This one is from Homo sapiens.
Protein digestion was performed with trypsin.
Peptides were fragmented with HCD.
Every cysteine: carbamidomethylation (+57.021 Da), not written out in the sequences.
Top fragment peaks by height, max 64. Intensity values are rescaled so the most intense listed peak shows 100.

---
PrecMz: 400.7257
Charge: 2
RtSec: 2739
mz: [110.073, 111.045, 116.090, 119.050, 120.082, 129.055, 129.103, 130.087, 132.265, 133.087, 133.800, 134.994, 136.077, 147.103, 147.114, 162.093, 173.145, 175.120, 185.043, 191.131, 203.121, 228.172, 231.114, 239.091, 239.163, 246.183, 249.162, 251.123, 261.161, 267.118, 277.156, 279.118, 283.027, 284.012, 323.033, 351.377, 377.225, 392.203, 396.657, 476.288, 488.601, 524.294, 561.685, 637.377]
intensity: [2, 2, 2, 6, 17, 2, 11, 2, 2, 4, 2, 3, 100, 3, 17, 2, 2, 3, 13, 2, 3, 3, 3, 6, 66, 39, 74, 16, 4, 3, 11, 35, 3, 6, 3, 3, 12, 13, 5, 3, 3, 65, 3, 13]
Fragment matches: {"imm. F": 120.082, "y1-18": 129.103, "y1-17": 130.087, "imm. Y": 136.077, "y1": 147.114, "y2-18": 228.172, "y2": 246.183, "a2": 249.162, "int. FM-28": 251.123, "int. IF": 261.161, "b2": 277.156, "int. FM": 279.118, "y3": 377.225, "int. IFM": 392.203, "y4": 524.294, "y5": 637.377}
First choice: YIFMVK
Posterior probability: 99%
Elemental formula: C40H61N7O8S
Monoisotopic mass: 799.4302 Da
Precursor error: +8.3 ppm
Intensity explained: 73%
Taxon: Homo sapiens
Stretches of unproven order: none